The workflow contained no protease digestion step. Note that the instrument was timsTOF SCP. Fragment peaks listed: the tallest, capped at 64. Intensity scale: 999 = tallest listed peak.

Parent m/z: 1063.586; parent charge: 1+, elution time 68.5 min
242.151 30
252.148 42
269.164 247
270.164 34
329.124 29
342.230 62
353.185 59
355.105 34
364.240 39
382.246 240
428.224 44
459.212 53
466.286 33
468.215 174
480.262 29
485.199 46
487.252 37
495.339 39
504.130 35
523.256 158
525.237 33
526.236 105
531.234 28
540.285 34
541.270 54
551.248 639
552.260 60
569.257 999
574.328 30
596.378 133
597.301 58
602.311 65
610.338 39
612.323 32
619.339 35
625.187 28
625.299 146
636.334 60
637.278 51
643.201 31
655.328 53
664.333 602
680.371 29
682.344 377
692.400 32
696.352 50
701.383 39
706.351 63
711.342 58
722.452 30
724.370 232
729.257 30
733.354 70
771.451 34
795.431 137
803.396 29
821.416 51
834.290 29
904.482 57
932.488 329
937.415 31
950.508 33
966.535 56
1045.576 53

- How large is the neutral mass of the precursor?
  Evaluating 1 × (m/z − 1.00728) gives 1062.579 Da.

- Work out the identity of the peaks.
  569.257  b5
551.248  b5-H2O
664.333  b6-H2O
682.344  b6
932.488  b8
269.164  y2
382.246  y3
468.215  b4
795.431  b7
596.378  y5
552.260  b5-H2O iso1
353.185  b3
904.482  a8
541.270  a5
1045.576  parent-H2O
495.339  y4
364.240  y3-H2O
270.164  y2 iso1
242.151  internal LQ

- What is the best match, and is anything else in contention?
    [Gln->pyro-Glu]-QLQDTLIHL, 99%